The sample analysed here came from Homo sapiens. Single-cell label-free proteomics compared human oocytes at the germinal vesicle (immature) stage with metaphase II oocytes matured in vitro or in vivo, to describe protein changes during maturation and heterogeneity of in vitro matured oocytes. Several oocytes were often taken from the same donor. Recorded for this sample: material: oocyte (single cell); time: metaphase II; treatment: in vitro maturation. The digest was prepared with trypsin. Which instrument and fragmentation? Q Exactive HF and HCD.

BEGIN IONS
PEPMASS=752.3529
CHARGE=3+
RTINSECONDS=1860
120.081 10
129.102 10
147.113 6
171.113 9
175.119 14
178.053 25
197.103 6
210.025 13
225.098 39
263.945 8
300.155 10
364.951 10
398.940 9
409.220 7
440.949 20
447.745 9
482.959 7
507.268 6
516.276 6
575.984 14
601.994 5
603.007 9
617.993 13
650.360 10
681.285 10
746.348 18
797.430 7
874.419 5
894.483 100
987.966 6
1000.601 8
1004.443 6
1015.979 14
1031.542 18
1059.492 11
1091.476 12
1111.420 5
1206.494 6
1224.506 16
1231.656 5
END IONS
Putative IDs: {"HSGPENNQC(+57.02)SLHPFQISFR": "99%"}
Modifications: carbamidomethylation on C9 | Molecular formula: C97H143N31O30S | Theoretical neutral mass: 2254.0338 Da | Matched intensity: 62% | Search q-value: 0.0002 | Protein's organism: Homo sapiens | Residues the ladder does not order: G3-E5, N6-C9, Q15-I16, S17-F18
Fragment ions: 120.081 = immonium F, 175.119 = y1, 197.103 = a2, 225.098 = b2, 409.220 = y3, 447.745 = y7++, 507.268 = y8-H2O++, 516.276 = y8++, 650.360 = y5, 681.285 = b12++, 746.348 = p-H2O+++, 797.430 = y6, 874.419 = y14++, 894.483 = y7, 1015.979 = y17++, 1031.542 = y8, 1059.492 = y18++, 1111.420 = b10, 1206.494 = b11-H2O, 1224.506 = b11, 1231.656 = y10